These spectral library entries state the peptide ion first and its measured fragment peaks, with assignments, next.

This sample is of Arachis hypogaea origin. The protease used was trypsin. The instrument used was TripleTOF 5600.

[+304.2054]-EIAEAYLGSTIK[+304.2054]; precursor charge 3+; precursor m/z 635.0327
982.547 = 10
981.513 = 26 "b6"
981.479 = 15
977.511 = 14
889.448 = 12
864.413 = 16
820.439 = 12
820.411 = 11
818.477 = 22
818.447 = 46 "b5"
810.412 = 17
810.385 = 25
810.357 = 21
809.503 = 21 "y5"
809.397 = 13
809.365 = 61
749.391 = 21
747.426 = 18 "b4"
747.393 = 36
676.350 = 12
676.317 = 40
664.354 = 10
650.341 = 10
623.309 = 14
620.337 = 10
618.392 = 13
618.363 = 22
564.408 = 24 "y2"
564.387 = 16
547.337 = 26 "b2"
509.284 = 16
508.293 = 27
508.276 = 14
506.282 = 18
499.297 = 59
479.257 = 12
479.235 = 18
478.289 = 12
451.314 = 100 "y1"
434.258 = 17 "b1"
434.245 = 19
419.251 = 32
364.217 = 14
323.219 = 14
305.210 = 23 "whole tag"
271.176 = 12
221.194 = 18
219.193 = 29
203.183 = 15
201.183 = 29
198.089 = 10
187.090 = 11
175.120 = 19
159.092 = 89
147.111 = 16
145.112 = 12
143.103 = 15
141.096 = 14
140.054 = 10
138.038 = 19
136.076 = 67 "imm(Y)"
132.082 = 14
130.066 = 37
110.073 = 13
ID confidence: 0.99

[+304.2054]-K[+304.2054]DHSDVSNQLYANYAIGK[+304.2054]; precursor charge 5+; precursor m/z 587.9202
1732.964 = 12 "b10"
1715.906 = 4 "b10-17"
1619.852 = 24 "b9"
1619.844 = 50
1602.828 = 8 "b9-17"
1601.787 = 5
1508.820 = 15
1492.807 = 14
1491.783 = 13 "b8"
1473.758 = 9 "b8-18"
1473.751 = 5
1377.745 = 6 "b7"
1359.737 = 8 "b7-18"
1359.726 = 5
1290.715 = 11 "b6"
1262.714 = 5 "a6"
1191.662 = 39 "b5"
1191.612 = 13
1173.622 = 11 "b5-18"
989.587 = 13 "b3"
866.959 = 7 "b10^2+"
858.445 = 5 "b10-17^2+"
852.540 = 13 "b2"
852.533 = 20
796.437 = 8
754.917 = 7
746.880 = 6
746.392 = 24 "b8^2+"
692.446 = 7 "y4"
689.371 = 10 "b7^2+"
621.435 = 10
621.414 = 30 "y3"
531.296 = 4
509.352 = 7
508.338 = 75 "y2"
451.327 = 7
451.311 = 17 "y1"
358.119 = 7
349.155 = 7
321.206 = 4
305.210 = 8 "whole tag"
287.088 = 15
250.120 = 4
249.157 = 4
235.116 = 5
230.066 = 4
223.202 = 5
221.193 = 8
219.194 = 22
215.117 = 5
207.114 = 9
205.190 = 11
203.185 = 11
201.183 = 36
186.090 = 5
163.110 = 5
161.111 = 4
157.134 = 4
147.110 = 6
145.108 = 11
143.104 = 8
141.103 = 5
136.077 = 100 "imm(Y)"
110.072 = 10 "imm(H)"
ID confidence: 0.99

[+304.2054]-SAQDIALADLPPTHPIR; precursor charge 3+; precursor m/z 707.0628
1771.944 = 21
1413.822 = 25 "y13"
1190.659 = 19
1189.625 = 15 "b9"
1003.563 = 16 "b7"
930.546 = 40 "y8"
890.477 = 100 "b6"
890.446 = 17
888.437 = 17
862.451 = 16
819.451 = 49 "b5"
819.422 = 17
817.508 = 19
817.483 = 55
817.462 = 36 "y7"
817.458 = 74
817.432 = 19
800.443 = 37 "y7-17"
775.435 = 15
720.429 = 56 "y6"
703.379 = 15 "y6-17"
688.358 = 20 "b4-18"
621.343 = 25
620.374 = 17
591.337 = 36 "b3"
564.394 = 19
550.385 = 18
491.314 = 23
463.274 = 34 "b2"
451.320 = 81
451.305 = 56
433.219 = 19 "internal-PPTH"
418.299 = 16
392.257 = 20
392.238 = 35 "b1"
385.255 = 45 "y3"
374.241 = 15
368.224 = 17 "y3-17"
362.228 = 15
323.226 = 56
323.188 = 16
305.209 = 29 "whole tag"
300.157 = 21
270.107 = 20
259.094 = 20
255.087 = 16
219.202 = 17
219.190 = 69
211.145 = 21
205.193 = 23
203.184 = 34
201.182 = 100
201.125 = 25
185.126 = 19
175.118 = 30 "y1"
163.111 = 32
160.085 = 16
159.104 = 27
147.107 = 34
145.112 = 20
143.101 = 45
141.091 = 21
136.074 = 22
110.072 = 56 "imm(H)"
ID confidence: 0.99